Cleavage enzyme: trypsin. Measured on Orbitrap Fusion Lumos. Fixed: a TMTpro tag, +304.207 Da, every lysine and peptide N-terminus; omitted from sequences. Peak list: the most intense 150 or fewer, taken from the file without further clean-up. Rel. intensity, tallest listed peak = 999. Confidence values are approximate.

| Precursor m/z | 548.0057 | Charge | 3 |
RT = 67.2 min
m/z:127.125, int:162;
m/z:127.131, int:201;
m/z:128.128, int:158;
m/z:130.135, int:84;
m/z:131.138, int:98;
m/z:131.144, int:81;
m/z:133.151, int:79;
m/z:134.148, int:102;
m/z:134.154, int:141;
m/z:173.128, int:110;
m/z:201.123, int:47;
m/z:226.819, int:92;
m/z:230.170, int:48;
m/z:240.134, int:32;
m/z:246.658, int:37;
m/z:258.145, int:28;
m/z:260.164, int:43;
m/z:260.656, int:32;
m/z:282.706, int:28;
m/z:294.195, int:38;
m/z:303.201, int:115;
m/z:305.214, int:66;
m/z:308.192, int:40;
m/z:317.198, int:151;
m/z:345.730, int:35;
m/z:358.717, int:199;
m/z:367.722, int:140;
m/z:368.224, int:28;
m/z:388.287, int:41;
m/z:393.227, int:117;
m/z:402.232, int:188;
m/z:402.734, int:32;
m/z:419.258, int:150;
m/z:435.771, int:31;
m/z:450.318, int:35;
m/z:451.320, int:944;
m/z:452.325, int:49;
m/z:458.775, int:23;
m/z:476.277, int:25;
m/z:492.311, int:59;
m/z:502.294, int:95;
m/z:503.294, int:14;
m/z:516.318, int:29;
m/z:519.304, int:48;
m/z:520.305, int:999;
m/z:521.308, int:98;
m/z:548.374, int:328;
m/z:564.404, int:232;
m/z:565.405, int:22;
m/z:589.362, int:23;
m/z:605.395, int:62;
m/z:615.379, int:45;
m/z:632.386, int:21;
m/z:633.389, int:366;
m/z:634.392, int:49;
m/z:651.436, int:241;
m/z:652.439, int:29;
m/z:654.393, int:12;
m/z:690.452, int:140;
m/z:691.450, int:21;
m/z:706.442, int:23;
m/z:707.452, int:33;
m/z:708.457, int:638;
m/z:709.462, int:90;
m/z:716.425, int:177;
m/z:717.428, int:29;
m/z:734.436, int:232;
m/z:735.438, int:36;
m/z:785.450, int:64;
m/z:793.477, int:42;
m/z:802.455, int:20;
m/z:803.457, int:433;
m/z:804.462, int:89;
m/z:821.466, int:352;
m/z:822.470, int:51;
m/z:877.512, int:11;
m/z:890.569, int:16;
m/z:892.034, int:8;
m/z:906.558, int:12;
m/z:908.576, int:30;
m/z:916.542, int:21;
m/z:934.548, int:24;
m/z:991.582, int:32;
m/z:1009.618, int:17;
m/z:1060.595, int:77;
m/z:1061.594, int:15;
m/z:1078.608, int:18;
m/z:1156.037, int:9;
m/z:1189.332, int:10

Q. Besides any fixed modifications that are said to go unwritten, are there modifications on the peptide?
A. No, there is none to report.

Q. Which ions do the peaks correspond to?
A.
tag reporter 127.125
tag reporter 127.131
tag reporter 128.128
tag reporter 130.135
tag reporter 131.138
tag reporter 131.144
tag reporter 133.151
tag reporter 134.148
tag reporter 134.154
internal SI-CO 173.128
internal SI 201.123
internal SIG-H2O 240.134
internal SIG 258.145
y2(2+) 282.706
tag ion 305.214
y4-H2O(2+) 345.730
b1 419.258
y1 451.320
y1 iso1 452.325
a2 492.311
b2-H2O 502.294
b2-H2O iso1 503.294
b2 520.305
b2 iso1 521.308
y2 564.404
y2 iso1 565.405
a3 605.395
b3-H2O 615.379
b3 633.389
b3 iso1 634.392
y3 651.436
y3 iso1 652.439
y4-H2O 690.452
y4-H2O iso1 691.450
a4 706.442
y4 708.457
y4 iso1 709.462
b4-H2O 716.425
b4-H2O iso1 717.428
b4 734.436
b4 iso1 735.438
a5 793.477
b5-H2O 803.457
b5-H2O iso1 804.462
b5 821.466
b5 iso1 822.470
y6-H2O 890.569
a6 906.558
y6 908.576
b6-H2O 916.542
b6 934.548
b7 991.582
y7 1009.618
b8-H2O 1060.595
b8-H2O iso1 1061.594
b8 1078.608

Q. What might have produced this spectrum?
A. NTITSIGSLK (0.99)

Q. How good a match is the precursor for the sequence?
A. m/z (calc) = 548.0059; error = -0.3 ppm.